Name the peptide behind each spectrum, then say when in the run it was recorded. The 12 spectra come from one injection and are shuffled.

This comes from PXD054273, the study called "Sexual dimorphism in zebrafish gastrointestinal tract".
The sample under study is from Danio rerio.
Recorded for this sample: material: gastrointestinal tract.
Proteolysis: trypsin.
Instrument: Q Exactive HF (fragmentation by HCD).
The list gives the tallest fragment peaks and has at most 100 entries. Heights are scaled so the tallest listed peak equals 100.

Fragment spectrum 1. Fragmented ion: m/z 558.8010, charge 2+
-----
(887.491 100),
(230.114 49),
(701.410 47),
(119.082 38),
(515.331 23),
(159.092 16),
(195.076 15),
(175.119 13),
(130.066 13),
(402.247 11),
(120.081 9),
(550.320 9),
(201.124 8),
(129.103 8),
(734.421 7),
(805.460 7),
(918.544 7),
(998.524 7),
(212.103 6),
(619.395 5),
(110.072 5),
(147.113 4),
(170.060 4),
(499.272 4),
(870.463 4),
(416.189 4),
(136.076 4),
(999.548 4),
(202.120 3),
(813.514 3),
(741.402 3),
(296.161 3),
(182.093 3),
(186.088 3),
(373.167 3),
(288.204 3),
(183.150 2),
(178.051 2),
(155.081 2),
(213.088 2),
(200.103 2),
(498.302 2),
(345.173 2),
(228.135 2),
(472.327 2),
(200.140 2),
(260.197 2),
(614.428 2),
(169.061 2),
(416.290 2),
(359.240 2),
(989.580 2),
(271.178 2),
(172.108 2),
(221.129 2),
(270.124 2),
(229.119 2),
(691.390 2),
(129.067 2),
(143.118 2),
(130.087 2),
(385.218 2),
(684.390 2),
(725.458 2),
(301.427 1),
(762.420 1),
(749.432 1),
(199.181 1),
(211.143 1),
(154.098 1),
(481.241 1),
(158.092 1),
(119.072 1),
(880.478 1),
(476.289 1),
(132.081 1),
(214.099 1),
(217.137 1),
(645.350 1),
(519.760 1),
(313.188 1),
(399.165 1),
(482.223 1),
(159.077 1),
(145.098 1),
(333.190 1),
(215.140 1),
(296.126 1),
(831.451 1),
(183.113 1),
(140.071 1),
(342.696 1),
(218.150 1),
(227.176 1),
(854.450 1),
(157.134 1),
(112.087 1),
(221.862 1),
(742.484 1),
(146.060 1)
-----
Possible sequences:
- TQWWLNLR	99%
Peak labels: 112.087: imm. R-NH3 | 158.092: y1-NH3 | 159.092: imm. W | 175.119: y1 | 200.140: LN-CO internal | 202.120: a2 | 212.103: b2-H2O | 213.088: b2-NH3 | 228.135: LN internal | 230.114: b2 | 271.178: y2-NH3 | 288.204: y2 | 342.696: y5-NH3 2+ | 345.173: WW-CO internal | 373.167: WW internal | 385.218: y3-NH3 | 399.165: b3-NH3 | 402.247: y3 | 416.189: b3 | 498.302: y4-NH3 | 515.331: y4 | 684.390: y5-NH3 | 701.410: y5 | 870.463: y6-NH3 | 887.491: y6 | 998.524: y7-NH3
Elution time: 71.1 minutes

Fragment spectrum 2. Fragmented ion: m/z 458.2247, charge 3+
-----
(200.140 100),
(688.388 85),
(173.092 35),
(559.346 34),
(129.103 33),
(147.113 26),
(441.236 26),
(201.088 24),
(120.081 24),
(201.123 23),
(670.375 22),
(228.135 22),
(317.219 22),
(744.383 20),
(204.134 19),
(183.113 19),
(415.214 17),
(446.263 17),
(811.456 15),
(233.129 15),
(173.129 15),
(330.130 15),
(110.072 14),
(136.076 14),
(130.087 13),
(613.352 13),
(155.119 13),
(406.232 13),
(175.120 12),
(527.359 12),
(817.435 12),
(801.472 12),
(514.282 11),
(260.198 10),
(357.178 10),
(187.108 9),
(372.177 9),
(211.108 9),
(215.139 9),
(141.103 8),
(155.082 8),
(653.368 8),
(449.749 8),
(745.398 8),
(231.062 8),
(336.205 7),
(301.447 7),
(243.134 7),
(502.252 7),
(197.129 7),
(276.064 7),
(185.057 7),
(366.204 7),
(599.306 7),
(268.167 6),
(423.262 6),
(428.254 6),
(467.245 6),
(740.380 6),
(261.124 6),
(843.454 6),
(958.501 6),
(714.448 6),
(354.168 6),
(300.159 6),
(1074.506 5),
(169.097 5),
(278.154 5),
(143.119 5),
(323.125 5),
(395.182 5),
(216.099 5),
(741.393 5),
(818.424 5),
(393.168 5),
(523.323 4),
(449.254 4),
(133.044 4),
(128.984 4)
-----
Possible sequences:
- AEVDDVMVVHMK	99%
Peak labels: 110.072: imm. H | 129.103: y1-H2O | 130.087: y1-NH3 | 147.113: y1 | 173.092: a2 | 201.088: b2 | 278.154: y2 | 300.159: b3 | 415.214: y3 | 514.282: y4 | 613.352: y5 | 843.454: y7
Elution time: 38.8 minutes

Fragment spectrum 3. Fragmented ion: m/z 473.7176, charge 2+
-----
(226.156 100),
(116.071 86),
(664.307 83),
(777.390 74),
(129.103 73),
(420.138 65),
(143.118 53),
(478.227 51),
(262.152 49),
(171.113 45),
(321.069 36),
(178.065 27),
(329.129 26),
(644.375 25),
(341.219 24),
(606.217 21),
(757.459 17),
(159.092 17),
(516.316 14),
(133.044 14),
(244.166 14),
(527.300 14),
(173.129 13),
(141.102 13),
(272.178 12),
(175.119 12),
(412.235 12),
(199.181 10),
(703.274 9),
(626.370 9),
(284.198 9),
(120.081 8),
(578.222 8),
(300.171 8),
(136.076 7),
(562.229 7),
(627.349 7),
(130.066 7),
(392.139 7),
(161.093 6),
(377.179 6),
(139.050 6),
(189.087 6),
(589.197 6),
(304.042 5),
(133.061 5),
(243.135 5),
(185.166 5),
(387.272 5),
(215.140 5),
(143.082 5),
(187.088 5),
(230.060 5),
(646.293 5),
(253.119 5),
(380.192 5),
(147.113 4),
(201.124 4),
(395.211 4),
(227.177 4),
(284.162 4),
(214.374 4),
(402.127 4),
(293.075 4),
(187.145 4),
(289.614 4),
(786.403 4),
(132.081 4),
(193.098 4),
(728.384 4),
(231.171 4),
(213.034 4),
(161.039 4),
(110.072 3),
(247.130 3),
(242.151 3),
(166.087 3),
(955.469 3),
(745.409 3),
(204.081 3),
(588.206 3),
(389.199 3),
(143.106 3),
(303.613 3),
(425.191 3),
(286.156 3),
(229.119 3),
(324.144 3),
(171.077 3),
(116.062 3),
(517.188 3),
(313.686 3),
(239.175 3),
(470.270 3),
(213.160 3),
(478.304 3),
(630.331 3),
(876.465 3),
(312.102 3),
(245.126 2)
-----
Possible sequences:
- C[Carbamidomethyl]C[Carbamidomethyl]VWPKP	99%
Peak labels: 116.071: y1 | 133.044: a1 | 159.092: imm. W | 226.156: y2-H2O | 244.166: y2 | 293.075: a2 | 313.686: y5 2+ | 321.069: b2 | 341.219: y3 | 392.139: a3 | 402.127: b3-H2O | 412.235: WPK internal | 420.138: b3 | 527.300: y4 | 578.222: a4 | 588.206: b4-H2O | 606.217: b4 | 626.370: y5 | 703.274: b5 | 786.403: y6
Elution time: 29.6 minutes

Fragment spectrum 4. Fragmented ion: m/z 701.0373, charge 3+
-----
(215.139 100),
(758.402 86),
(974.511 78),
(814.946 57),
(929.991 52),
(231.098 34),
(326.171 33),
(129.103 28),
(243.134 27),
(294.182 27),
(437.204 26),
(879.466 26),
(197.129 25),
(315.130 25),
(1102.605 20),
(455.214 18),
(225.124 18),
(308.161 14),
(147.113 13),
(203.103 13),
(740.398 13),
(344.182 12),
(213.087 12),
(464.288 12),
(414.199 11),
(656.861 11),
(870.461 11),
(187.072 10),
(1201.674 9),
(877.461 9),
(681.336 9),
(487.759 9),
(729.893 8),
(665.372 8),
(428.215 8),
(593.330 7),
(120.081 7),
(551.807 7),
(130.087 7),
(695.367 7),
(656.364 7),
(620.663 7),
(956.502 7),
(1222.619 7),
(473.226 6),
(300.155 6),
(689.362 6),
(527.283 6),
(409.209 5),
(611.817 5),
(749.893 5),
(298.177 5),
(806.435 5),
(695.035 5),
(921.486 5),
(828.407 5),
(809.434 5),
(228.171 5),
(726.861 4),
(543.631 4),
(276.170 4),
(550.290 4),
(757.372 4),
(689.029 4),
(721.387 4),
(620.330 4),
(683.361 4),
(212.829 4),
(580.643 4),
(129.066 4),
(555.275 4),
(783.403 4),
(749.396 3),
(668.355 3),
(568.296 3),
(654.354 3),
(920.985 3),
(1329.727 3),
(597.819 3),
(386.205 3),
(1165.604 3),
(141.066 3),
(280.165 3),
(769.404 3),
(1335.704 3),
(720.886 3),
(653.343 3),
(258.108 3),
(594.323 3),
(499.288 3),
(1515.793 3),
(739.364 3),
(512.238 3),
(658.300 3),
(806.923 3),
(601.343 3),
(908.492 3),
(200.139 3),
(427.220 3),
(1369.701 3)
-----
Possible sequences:
- ELTELGEQVKPHFEGIFK	99%
Peak labels: 120.081: imm. F | 129.103: y1-H2O | 130.087: y1-NH3 | 147.113: y1 | 187.072: GE internal | 203.103: TE-CO internal | 213.087: TE-H2O internal | 215.139: a2 | 225.124: b2-H2O | 228.171: VK internal | 231.098: TE internal | 243.134: b2 | 258.108: EQ internal | 276.170: y2-H2O | 294.182: y2 | 300.155: ELG internal | 315.130: GEQ internal | 326.171: b3-H2O | 344.182: b3 | 414.199: GEQV internal | 428.215: LGEQ internal | 455.214: b4-H2O | 464.288: y4 | 473.226: b4 | 487.759: y8 2+ | 551.807: y9 2+ | 568.296: b5-H2O | 593.330: y5 | 601.343: y10 2+ | 620.330: y16 3+ | 620.663: y16 3+ isotope | 656.364: y11-H2O 2+ | 656.861: y11-NH3 2+ | 665.372: y11 2+ | 681.336: PHFEGI internal | 695.035: p-H2O 3+ | 695.367: p-NH3 3+ | 720.886: y12-H2O 2+ | 721.387: y12-H2O 2+ isotope | 729.893: y12 2+ | 740.398: y6 | 749.396: y13-H2O 2+ | 749.893: y13-NH3 2+ | 758.402: y13 2+ | 806.435: y14-NH3 2+ | 814.946: y14 2+ | 870.461: y15-H2O 2+ | 877.461: y7 | 879.466: y15 2+ | 920.985: y16-H2O 2+ | 921.486: y16-H2O 2+ isotope | 929.991: y16 2+ | 956.502: y8-H2O | 974.511: y8 | 1102.605: y9 | 1201.674: y10 | 1329.727: y11 | 1515.793: y13
Elution time: 68.9 minutes

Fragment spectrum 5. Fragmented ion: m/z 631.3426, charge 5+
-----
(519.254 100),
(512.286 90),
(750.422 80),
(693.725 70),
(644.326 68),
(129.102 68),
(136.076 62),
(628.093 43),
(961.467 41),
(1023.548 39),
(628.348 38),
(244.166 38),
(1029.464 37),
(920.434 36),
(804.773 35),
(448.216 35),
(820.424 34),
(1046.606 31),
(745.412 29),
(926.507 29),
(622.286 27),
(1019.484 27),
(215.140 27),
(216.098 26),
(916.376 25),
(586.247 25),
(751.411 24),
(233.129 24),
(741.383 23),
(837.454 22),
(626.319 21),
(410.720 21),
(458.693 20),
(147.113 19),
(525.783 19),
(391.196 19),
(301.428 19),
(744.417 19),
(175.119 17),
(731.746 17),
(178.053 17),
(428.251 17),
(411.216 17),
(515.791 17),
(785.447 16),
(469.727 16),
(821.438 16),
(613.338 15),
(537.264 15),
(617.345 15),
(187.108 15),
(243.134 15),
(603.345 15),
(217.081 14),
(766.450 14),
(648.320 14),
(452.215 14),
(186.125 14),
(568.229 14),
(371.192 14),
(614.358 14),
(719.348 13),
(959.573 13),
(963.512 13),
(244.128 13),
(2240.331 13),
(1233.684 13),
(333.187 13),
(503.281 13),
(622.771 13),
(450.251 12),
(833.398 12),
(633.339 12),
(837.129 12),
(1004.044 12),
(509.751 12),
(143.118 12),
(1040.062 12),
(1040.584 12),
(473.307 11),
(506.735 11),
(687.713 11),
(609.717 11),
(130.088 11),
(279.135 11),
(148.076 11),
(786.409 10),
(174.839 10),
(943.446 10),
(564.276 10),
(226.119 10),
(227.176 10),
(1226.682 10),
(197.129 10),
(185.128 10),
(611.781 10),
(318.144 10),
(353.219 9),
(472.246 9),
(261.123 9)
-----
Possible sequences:
- DKLASEPYGITTAHHLGKPLPPNNQTKPK	99%
Peak labels: 129.102: y1-H2O | 130.088: y1-NH3 | 136.076: imm. Y | 147.113: y1 | 226.119: b2-H2O | 244.128: b2 | 244.166: y2 | 318.144: PYG internal | 371.192: b7 2+ | 411.216: b4-NH3 | 428.251: b4 | 473.307: y4 | 503.281: y9-H2O 2+ | 512.286: y9 2+ | 617.345: y11 2+ | 626.319: b6-H2O | 633.339: PLPPNN internal | 644.326: b6 | 693.725: y19 3+ | 741.383: b7 | 750.422: y21 3+ | 766.450: y14 2+ | 804.773: y22 3+ | 837.129: y23 3+ | 926.507: y8 | 943.446: b9-H2O | 961.467: b9 | 1023.548: y9 | 1040.062: y19 2+ | 1233.684: y11
Elution time: 27.4 minutes

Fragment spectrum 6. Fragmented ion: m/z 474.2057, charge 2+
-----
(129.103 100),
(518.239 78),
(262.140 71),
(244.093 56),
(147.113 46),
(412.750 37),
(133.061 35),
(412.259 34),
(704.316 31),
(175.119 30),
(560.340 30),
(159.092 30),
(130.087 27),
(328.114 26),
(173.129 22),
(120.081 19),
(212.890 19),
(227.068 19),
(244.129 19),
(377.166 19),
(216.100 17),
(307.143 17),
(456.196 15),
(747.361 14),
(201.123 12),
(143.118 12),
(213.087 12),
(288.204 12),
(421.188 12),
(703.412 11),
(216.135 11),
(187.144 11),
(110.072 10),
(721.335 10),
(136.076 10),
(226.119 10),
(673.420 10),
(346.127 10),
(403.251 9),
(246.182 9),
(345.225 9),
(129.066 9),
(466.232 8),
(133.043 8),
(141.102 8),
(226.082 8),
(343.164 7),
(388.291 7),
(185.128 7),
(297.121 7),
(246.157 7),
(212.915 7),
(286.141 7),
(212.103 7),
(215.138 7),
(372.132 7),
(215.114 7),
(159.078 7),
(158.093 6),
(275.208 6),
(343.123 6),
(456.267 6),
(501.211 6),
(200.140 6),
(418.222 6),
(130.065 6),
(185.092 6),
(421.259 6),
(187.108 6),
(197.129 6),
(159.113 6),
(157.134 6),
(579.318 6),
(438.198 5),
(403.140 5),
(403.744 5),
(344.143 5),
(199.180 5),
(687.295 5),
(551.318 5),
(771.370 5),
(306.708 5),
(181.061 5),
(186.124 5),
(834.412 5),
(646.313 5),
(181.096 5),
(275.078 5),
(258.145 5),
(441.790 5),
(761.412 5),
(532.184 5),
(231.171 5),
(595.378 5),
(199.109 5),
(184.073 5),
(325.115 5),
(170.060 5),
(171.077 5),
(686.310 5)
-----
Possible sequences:
- DQWPNC[Carbamidomethyl]K	98%
Peak labels: 129.103: y1-H2O | 130.087: y1-NH3 | 133.043: imm. C(cam) | 147.113: y1 | 159.092: imm. W | 216.100: a2 | 226.082: b2-H2O | 227.068: b2-NH3 | 244.093: b2 | 307.143: y2 | 372.132: PNC[Carbamidomethyl] internal | 421.188: y3 | 501.211: y4-NH3 | 518.239: y4 | 687.295: y5-NH3 | 704.316: y5
Elution time: 13.8 minutes

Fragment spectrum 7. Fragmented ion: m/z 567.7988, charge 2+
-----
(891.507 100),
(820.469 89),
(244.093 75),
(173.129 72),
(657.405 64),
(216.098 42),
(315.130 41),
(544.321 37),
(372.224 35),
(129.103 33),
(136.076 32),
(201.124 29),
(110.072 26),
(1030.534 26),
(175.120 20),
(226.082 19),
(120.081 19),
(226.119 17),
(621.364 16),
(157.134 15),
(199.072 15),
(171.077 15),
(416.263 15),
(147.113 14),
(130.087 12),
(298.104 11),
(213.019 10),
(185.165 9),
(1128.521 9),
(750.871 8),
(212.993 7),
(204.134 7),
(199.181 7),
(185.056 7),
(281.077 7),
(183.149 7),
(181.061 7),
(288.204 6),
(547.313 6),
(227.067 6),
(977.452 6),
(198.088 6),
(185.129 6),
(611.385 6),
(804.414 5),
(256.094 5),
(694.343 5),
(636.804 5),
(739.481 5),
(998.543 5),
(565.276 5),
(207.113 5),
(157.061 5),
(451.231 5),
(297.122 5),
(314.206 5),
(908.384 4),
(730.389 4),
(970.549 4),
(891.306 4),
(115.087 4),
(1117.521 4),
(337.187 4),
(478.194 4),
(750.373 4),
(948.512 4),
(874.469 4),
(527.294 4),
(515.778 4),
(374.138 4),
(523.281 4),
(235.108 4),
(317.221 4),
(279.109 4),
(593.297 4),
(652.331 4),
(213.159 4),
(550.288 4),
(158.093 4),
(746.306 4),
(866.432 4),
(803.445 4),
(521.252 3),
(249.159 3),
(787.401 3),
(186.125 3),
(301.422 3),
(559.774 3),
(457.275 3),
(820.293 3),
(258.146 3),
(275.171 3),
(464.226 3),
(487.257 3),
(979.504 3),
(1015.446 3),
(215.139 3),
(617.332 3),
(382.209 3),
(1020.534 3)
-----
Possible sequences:
- NEAYLQQLR	99%
Peak labels: 136.076: imm. Y | 158.093: y1-NH3 | 175.120: y1 | 207.113: AY-CO internal | 216.098: a2 | 226.082: b2-H2O | 227.067: b2-NH3 | 235.108: AY internal | 244.093: b2 | 288.204: y2 | 297.122: b3-H2O | 298.104: b3-NH3 | 315.130: b3 | 416.263: y3 | 478.194: b4 | 527.294: y4-NH3 | 544.321: y4 | 657.405: y5 | 803.445: y6-NH3 | 820.469: y6 | 891.507: y7
Another precursor seems to contribute: IRDLLKPGM[Oxidation]VTGMTR (3+), giving 464.226: y4 | 565.276: y5 | 611.385: b5 | 739.481: b6
Elution time: 32.8 minutes

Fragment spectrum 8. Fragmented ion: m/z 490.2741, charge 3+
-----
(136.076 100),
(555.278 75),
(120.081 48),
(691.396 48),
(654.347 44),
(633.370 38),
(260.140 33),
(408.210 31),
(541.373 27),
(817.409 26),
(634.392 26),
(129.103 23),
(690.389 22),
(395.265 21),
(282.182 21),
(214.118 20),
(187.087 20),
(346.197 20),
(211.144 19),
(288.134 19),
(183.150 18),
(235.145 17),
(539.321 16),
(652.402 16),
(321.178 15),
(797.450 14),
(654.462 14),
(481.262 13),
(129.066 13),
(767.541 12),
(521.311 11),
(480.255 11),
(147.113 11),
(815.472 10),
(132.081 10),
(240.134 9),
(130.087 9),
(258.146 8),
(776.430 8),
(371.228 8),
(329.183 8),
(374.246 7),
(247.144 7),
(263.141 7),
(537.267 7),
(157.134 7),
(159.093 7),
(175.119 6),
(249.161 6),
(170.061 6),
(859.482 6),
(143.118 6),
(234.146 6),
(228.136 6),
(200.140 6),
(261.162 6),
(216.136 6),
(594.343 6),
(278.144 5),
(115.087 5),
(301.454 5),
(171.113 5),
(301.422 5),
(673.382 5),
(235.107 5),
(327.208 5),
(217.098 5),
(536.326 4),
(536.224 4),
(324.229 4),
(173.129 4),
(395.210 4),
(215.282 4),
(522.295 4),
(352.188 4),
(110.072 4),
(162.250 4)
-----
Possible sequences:
- EKPLALYVFSSSK	99%
Peak labels: 120.081: imm. F | 129.103: y1-H2O | 130.087: y1-NH3 | 136.076: imm. Y | 147.113: y1 | 183.150: PL-CO internal | 211.144: PL internal | 216.136: y2-H2O | 217.098: FS-H2O internal | 234.146: y2 | 235.107: FS internal | 235.145: YV-CO internal | 240.134: b2-H2O | 247.144: VF internal | 258.146: b2 | 261.162: b5-H2O 2+ | 263.141: YV internal | 278.144: y5 2+ | 282.182: PLA internal | 321.178: y3 | 327.208: a3 | 395.265: PLAL internal | 408.210: y4 | 521.311: b5-H2O | 522.295: b5-NH3 | 537.267: y5-H2O | 539.321: b5 | 555.278: y5 | 634.392: b6-H2O | 652.402: b6 | 654.347: y6 | 797.450: b7-H2O | 815.472: b7 | 817.409: y7
Elution time: 57.0 minutes

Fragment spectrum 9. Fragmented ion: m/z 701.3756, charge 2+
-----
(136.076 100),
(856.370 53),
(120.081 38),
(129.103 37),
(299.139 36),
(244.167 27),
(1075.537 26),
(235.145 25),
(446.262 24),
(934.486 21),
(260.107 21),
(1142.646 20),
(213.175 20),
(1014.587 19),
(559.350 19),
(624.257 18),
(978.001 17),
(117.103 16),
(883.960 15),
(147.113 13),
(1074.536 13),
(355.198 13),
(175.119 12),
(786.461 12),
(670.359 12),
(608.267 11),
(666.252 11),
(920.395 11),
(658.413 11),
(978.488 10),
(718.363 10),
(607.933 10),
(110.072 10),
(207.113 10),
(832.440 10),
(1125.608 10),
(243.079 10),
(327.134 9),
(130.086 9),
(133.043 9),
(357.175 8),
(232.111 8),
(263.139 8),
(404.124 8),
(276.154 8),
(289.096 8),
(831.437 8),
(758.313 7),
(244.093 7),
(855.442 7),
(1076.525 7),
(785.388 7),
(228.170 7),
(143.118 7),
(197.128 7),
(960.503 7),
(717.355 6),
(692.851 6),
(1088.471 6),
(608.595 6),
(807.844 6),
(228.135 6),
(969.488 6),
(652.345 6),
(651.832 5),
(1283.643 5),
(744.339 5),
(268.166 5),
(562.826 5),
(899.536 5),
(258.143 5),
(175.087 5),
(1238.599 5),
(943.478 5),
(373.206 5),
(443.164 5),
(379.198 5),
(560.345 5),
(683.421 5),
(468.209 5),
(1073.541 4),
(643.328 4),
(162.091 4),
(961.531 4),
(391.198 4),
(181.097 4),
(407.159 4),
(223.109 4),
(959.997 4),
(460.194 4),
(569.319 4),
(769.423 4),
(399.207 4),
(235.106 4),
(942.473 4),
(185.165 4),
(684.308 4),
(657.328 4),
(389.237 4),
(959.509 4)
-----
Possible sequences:
- VC[Carbamidomethyl]QDLQVIGIEK	99%
Peak labels: 129.103: y1-H2O | 130.086: y1-NH3 | 133.043: imm. C(cam) | 147.113: y1 | 232.111: a2 | 258.143: y2-H2O | 260.107: b2 | 276.154: y2 | 389.237: y3 | 446.262: y4 | 559.350: y5 | 562.826: y10-H2O 2+ | 643.328: y11-NH3 2+ | 651.832: y11 2+ | 658.413: y6 | 692.851: p-NH3 2+ | 744.339: b6 | 786.461: y7 | 1014.587: y9 | 1125.608: y10-NH3 | 1142.646: y10 | 1238.599: b11-NH3
Elution time: 47.7 minutes

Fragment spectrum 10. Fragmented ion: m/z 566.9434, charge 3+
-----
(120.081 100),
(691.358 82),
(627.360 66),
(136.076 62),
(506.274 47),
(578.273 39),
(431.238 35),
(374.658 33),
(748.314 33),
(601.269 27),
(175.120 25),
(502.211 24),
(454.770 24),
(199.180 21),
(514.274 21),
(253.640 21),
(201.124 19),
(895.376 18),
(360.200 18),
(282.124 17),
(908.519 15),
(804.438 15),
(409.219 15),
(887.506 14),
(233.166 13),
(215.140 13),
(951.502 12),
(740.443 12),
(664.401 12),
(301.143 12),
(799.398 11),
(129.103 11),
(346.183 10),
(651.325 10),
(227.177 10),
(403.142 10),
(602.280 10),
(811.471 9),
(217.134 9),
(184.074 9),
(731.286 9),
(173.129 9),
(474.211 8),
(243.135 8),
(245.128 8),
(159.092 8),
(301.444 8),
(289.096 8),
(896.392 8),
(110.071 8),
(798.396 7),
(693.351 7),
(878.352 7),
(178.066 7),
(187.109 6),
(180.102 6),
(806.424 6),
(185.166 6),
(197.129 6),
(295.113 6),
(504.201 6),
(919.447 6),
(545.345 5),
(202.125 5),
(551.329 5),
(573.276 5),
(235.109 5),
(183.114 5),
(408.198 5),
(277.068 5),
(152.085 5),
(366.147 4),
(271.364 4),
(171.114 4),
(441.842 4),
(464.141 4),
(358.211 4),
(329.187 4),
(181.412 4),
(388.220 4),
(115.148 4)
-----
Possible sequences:
- C[Carbamidomethyl]QNVVM[Oxidation]FILM[Oxidation]AGQR	99%
Peak labels: 120.081: imm. F | 175.120: y1 | 289.096: b2 | 346.183: y6 2+ | 360.200: y3 | 403.142: b3 | 408.198: M[Oxidation]FI internal | 431.238: y4 | 474.211: a4 | 502.211: b4 | 514.274: y5-CH4SO | 578.273: y5 | 601.269: b5 | 627.360: y6-CH4SO | 691.358: y6 | 731.286: b6-NH3 | 740.443: y7-CH4SO | 748.314: b6 | 804.438: y7 | 878.352: b7-NH3 | 887.506: y8-CH4SO | 895.376: b7 | 951.502: y8
Elution time: 72.6 minutes

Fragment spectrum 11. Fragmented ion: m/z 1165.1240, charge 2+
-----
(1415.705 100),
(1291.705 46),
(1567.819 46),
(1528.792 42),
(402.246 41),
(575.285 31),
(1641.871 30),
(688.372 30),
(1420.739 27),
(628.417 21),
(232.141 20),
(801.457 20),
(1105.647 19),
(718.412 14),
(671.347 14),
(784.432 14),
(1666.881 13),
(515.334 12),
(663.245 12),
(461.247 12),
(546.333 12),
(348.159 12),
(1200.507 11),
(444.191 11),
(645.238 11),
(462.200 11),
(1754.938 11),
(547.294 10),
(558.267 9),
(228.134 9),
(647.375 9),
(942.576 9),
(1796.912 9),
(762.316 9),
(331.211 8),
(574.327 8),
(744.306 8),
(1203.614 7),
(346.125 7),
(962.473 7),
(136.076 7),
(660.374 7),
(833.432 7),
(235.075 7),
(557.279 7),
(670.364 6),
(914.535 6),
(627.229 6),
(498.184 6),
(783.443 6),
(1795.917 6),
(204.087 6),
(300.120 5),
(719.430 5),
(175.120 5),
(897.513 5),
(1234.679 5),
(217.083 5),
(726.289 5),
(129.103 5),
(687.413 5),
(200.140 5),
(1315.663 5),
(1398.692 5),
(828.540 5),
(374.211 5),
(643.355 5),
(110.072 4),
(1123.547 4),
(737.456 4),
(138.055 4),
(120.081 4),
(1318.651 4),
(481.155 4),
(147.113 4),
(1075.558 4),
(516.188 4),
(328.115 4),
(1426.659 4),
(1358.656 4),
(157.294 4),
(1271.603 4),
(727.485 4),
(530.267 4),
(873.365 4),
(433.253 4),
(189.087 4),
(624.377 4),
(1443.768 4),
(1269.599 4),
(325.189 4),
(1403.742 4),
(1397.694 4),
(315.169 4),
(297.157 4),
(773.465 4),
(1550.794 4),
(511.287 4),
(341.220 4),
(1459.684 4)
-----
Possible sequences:
- NLSM[Oxidation]LIILPDQIEDATTGLQK	99%
Peak labels: 129.103: y1-H2O | 147.113: y1 | 200.140: a2 | 228.134: b2 | 235.075: SM[Oxidation] internal | 297.157: b3-H2O | 315.169: b3 | 348.159: LSM[Oxidation] internal | 374.211: M[Oxidation]LI internal | 444.191: b4-H2O | 461.247: LSM[Oxidation]L internal | 462.200: b4 | 511.287: b5-CH4SO | 546.333: y5 | 547.294: a5 | 557.279: b5-H2O | 558.267: b5-NH3 | 575.285: b5 | 624.377: b6-CH4SO | 647.375: y6 | 660.374: a6 | 670.364: b6-H2O | 671.347: b6-NH3 | 688.372: b6 | 718.412: y7 | 737.456: b7-CH4SO | 773.465: a7 | 783.443: b7-H2O | 784.432: b7-NH3 | 801.457: b7 | 833.432: y8 | 897.513: b8-NH3 | 914.535: b8 | 962.473: y9 | 1075.558: y10 | 1203.614: y11 | 1318.651: y12 | 1397.694: y13-H2O | 1398.692: y13-NH3 | 1415.705: y13 | 1528.792: y14 | 1641.871: y15 | 1754.938: y16
Another precursor seems to contribute: STESEEVFEGEYNTVLIAVGR (2+), giving 175.120: y1 | 189.087: b2 | 232.141: y2 | 331.211: y3 | 402.246: y4 | 515.334: y5 | 628.417: y6 | 663.245: b6 | 727.485: y7 | 762.316: b7 | 942.576: y9 | 1234.679: y11 | 1291.705: y12 | 1420.739: y13 | 1567.819: y14 | 1666.881: y15 | 1795.917: y16
Elution time: 73.3 minutes

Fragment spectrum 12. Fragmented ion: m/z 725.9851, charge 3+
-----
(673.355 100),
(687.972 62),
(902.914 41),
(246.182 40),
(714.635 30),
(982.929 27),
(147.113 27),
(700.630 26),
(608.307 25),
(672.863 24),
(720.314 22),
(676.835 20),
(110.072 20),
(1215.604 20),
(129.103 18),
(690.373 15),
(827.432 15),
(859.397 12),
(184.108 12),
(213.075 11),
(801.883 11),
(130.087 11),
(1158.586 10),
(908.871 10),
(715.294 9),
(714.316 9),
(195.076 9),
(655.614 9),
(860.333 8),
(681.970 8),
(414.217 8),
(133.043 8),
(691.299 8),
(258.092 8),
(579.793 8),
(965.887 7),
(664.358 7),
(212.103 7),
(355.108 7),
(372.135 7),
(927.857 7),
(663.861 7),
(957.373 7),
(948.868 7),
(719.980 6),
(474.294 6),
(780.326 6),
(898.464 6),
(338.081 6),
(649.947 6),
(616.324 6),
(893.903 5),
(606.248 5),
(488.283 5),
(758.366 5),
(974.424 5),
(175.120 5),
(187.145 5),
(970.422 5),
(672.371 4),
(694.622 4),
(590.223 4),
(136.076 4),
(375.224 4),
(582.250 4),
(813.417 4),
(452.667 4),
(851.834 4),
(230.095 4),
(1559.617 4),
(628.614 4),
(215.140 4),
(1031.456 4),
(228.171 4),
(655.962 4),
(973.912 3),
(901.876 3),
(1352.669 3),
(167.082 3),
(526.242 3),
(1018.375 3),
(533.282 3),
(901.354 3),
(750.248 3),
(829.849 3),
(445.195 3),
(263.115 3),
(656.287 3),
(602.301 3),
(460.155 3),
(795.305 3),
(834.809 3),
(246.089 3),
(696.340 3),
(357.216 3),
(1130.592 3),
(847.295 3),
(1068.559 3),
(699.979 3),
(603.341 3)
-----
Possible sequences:
- NPC[Carbamidomethyl]SDSYHGPYAHSEVEVK	99%
Peak labels: 110.072: imm. H | 129.103: y1-H2O | 130.087: y1-NH3 | 133.043: imm. C(cam) | 136.076: imm. Y | 147.113: y1 | 184.108: a2 | 195.076: b2-NH3 | 212.103: b2 | 228.171: y2-H2O | 230.095: PC[Carbamidomethyl]-CO internal | 246.182: y2 | 258.092: PC[Carbamidomethyl] internal | 355.108: b3-NH3 | 357.216: y3-H2O | 372.135: b3 | 375.224: y3 | 414.217: y7 2+ | 445.195: SEVE internal | 460.155: PC[Carbamidomethyl]SD internal | 474.294: y4 | 579.793: y10 2+ | 603.341: y5 | 608.307: y11 2+ | 676.835: y12 2+ | 687.972: y18 3+ | 690.373: y6 | 719.980: p-H2O 3+ | 720.314: p-NH3 3+ | 758.366: y13 2+ | 801.883: y14 2+ | 827.432: y7 | 851.834: b15 2+ | 859.397: y15 2+ | 893.903: y16-H2O 2+ | 898.464: y8 | 902.914: y16 2+ | 957.373: b17-NH3 2+ | 965.887: b17 2+ | 974.424: y17-NH3 2+ | 982.929: y17 2+ | 1018.375: b9 | 1031.456: y18 2+ | 1158.586: y10 | 1215.604: y11 | 1352.669: y12
Elution time: 19.2 minutes